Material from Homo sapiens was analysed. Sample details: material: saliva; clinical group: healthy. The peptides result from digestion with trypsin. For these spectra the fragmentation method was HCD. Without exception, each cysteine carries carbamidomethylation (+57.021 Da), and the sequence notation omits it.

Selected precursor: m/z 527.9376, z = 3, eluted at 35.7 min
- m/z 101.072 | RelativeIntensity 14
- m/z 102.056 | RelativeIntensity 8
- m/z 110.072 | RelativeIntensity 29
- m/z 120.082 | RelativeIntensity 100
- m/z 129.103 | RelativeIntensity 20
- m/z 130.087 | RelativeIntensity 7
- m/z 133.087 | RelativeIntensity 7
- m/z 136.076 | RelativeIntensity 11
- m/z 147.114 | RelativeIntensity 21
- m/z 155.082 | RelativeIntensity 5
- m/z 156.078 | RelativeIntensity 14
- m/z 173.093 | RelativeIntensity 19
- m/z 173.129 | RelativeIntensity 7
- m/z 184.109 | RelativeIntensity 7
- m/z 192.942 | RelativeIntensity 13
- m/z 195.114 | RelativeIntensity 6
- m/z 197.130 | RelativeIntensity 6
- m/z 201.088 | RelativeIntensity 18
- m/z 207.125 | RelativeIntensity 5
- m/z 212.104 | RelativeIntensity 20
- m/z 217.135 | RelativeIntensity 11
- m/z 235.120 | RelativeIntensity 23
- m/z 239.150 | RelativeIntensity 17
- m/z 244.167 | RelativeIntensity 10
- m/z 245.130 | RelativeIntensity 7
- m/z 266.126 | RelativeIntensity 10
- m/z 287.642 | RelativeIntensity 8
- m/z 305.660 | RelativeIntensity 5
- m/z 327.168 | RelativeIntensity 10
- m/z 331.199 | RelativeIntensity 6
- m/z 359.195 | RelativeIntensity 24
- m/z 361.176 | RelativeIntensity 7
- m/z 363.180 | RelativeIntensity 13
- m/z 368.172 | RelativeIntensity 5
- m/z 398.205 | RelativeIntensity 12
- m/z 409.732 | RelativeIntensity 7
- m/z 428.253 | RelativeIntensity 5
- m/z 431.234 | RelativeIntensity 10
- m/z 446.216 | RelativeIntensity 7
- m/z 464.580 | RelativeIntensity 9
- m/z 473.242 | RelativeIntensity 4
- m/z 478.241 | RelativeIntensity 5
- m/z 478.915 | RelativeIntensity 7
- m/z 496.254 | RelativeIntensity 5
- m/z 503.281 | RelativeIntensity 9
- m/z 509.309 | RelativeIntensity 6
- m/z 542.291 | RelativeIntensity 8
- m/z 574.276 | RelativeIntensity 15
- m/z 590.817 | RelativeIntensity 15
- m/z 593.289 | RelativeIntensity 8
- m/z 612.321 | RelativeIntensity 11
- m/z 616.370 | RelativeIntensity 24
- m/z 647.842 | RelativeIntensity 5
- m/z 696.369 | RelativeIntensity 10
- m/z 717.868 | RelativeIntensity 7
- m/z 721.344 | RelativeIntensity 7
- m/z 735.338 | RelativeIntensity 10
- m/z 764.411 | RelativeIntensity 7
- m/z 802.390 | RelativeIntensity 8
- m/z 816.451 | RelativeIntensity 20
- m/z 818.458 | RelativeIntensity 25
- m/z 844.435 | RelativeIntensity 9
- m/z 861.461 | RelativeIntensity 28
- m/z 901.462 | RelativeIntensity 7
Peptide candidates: {"[Carbamyl]-FPNPHQPPKHPDK": "highly likely", "FPNPHQPPK[Carbamyl]HPDK": "less likely"}
Too few site-determining ions to place the modification firmly.
Molecular formula: C72H104N22O19; Calculated mass: 1580.7848 Da; From protein: Mucin-7 (MUC7, Q8TAX7); Position in protein: 84-96; Residues the ladder does not order: H5-Q6, P7-K9, P11-D12
What each peak is (best match):
Q immonium	101.072
H immonium	110.072
F immonium	120.082
y1-18	129.103
y1-17	130.087
y1	147.114
y3	359.195
internal-PHQ	363.180
y7^2	409.732
internal-PNPH	446.216
y12^3	464.580
y4-18	478.241
y4	496.254
y9^2	542.291
internal-PNPHQ	574.276
y10^2	590.817
y11^2	647.842
y12^2	696.369
y7	818.458